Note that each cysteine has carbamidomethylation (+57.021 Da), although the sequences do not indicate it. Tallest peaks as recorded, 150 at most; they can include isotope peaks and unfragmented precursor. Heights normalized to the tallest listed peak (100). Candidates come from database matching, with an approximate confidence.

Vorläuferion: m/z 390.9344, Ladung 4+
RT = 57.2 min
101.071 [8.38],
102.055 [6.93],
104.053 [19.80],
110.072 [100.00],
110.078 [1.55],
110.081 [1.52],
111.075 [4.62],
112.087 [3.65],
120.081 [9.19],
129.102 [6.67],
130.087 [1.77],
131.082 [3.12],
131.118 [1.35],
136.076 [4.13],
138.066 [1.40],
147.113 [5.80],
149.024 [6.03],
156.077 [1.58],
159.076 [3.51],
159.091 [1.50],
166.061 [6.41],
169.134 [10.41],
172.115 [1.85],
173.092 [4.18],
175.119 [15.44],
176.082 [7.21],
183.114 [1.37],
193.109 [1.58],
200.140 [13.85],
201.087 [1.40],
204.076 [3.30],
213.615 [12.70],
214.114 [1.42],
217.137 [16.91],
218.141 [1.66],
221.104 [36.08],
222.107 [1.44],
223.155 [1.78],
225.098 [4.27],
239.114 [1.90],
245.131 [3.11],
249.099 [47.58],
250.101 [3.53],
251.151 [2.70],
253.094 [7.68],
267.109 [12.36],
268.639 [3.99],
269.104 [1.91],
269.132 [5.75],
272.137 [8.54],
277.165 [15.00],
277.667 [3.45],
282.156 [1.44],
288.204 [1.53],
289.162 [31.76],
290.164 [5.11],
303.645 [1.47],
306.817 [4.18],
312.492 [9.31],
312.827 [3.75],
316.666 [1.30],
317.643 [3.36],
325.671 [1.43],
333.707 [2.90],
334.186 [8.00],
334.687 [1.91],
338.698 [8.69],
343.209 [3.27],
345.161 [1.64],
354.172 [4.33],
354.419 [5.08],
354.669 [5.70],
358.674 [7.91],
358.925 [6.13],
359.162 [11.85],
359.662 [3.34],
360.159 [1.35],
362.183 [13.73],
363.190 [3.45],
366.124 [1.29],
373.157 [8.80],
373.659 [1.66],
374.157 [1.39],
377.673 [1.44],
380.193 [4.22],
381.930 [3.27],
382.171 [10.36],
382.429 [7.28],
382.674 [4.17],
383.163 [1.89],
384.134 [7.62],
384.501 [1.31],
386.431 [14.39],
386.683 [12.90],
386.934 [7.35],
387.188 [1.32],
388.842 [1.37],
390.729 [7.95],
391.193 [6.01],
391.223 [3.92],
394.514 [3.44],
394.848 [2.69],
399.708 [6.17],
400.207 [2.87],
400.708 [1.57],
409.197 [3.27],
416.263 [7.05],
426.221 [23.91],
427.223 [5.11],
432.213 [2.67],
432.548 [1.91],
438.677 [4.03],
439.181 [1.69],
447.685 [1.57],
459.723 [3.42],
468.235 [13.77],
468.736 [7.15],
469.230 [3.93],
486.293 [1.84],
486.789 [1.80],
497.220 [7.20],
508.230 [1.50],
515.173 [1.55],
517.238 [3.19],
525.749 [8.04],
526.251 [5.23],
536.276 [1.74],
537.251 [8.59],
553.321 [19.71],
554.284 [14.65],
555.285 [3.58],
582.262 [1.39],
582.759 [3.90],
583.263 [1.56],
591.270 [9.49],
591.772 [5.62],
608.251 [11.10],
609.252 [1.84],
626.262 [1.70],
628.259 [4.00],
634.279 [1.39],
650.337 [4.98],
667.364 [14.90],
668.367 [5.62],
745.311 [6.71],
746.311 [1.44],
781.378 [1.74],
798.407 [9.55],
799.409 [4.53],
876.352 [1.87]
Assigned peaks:
ion	m/z
y1 +R	175.119
y2 +N	289.162
y3 +H	426.221
y3²⁺	213.615
y4 +Q	554.284
y5 +L	667.364
y5²⁺	334.186
y6 +M	798.407
y6²⁺	399.708
y7²⁺ +H	468.235
y7³⁺	312.492
y8²⁺ +D	525.749
y9²⁺ +M	591.270
y9³⁺	394.514
y10³⁺ +L	432.213
y11⁴⁺ +H	358.674
b2 +EH	267.109
b3 +L	380.193
b5 +MD	626.262
b7²⁺ +HM	447.685
y2-NH3	272.137
y3-NH3	409.197
y4-NH3	537.251
y4-NH3²⁺	269.132
y5-NH3	650.337
y5-NH3²⁺	325.671
y6-NH3	781.378
y7-NH3²⁺	459.723
y8-NH3²⁺	517.238
y9-H2O²⁺	582.262
y9-NH3²⁺	582.759
b2-H2O	249.099
b3-H2O	362.183
b5-H2O	608.251
b6-H2O	745.311
b6-H2O²⁺	373.157
b7-H2O	876.352
b7-H2O²⁺	438.677
a1	102.055
a2	239.114
prec-H2O⁴⁺	386.431
prec-NH3⁴⁺	386.683
LM-CO internal	217.137
HL-CO internal	223.155
DH-CO internal	225.098
LM internal	245.131
HL internal	251.151
DH internal	253.094
LMD internal	360.159
MDH internal	384.134
HLMD internal	497.220
MDHM internal	515.173
Q immonium	101.071
M immonium	104.053
H immonium	110.072
R-NH3 immonium	112.087
H immonium M+1	111.075
y3²⁺ M+1	214.114
LM-CO internal M+1	218.141
b2-H2O M+1	250.101
y2 M+1	290.164
y7³⁺ M+1	312.827
y5²⁺ M+1	334.687
y11⁴⁺ M+1	358.925
b3-H2O M+1	363.190
b6-H2O²⁺ M+1	373.659
prec-NH3⁴⁺ M+1	386.934
prec-NH3⁴⁺ M+2	387.188
y9³⁺ M+1	394.848
y6²⁺ M+1	400.207
y6²⁺ M+2	400.708
y3 M+1	427.223
y10³⁺ M+1	432.548
b7-H2O²⁺ M+1	439.181
y7²⁺ M+1	468.736
y8²⁺ M+1	526.251
y4 M+1	555.285
y9-NH3²⁺ M+1	583.263
y9²⁺ M+1	591.772
b5-H2O M+1	609.252
y5 M+1	668.367
b6-H2O M+1	746.311
y6 M+1	799.409
Matches:
1. EHLMDHMLQHNR: firm
Precursor mass error: -0.0 ppm | Bond coverage: 11 of 11 | Protein match: WIZ zinc finger (WIZ, A0A8V0XKD4) | Protein positions: 521-532

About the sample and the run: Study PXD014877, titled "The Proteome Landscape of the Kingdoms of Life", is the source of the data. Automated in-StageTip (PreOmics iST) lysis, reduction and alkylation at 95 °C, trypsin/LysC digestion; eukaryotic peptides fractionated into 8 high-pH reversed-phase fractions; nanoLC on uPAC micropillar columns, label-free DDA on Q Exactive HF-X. Sample conditions: organism: Gallus gallus; fraction: high-pH fraction 7. Proteins were cut into peptides with trypsin. The peptide ions were fragmented by HCD.